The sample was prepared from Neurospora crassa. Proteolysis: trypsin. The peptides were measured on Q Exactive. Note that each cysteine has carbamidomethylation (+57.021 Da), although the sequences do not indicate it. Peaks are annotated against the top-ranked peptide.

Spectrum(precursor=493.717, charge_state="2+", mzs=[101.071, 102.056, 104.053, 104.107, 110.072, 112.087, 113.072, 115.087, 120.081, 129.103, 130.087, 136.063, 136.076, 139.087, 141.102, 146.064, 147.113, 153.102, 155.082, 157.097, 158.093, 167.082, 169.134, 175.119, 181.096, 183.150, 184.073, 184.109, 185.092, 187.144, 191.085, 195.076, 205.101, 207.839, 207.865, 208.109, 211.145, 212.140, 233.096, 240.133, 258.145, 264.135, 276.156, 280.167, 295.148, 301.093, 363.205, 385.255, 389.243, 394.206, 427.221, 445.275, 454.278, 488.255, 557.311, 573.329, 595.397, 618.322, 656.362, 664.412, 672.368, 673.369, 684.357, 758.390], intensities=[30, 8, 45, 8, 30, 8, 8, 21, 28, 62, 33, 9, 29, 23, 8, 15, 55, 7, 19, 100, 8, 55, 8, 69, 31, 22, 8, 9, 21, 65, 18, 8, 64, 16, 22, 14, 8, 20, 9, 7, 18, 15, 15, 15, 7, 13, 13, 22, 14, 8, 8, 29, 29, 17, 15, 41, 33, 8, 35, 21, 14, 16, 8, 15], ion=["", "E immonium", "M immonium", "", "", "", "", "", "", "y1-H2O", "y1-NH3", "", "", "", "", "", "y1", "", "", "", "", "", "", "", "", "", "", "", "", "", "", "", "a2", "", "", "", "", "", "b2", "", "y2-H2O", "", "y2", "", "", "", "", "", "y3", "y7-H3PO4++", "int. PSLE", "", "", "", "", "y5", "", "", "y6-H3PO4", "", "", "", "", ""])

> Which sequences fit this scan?
TMT(+79.97)PSLEK
Assignment confidence: confident, 99%

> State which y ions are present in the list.
y1, y2, y3 and y5.